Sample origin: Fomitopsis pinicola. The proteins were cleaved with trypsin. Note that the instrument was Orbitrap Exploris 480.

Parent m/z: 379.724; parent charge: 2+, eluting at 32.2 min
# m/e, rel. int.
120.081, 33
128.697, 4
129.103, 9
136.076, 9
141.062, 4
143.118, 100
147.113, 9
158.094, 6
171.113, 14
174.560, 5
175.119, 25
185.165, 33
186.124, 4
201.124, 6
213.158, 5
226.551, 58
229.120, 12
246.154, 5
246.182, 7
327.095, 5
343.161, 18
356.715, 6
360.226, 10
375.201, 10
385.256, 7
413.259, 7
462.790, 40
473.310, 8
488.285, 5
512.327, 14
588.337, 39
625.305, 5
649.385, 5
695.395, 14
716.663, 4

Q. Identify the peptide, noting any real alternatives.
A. GIDLNVK (prob. 0.99)

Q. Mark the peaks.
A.
| m/z | ion |
|---|---|
| 129.103 | y1-H2O |
| 143.118 | a2 |
| 147.113 | y1 |
| 171.113 | b2 |
| 246.182 | y2 |
| 343.161 | int DLN |
| 360.226 | y3 |
| 473.310 | y4 |
| 588.337 | y5 |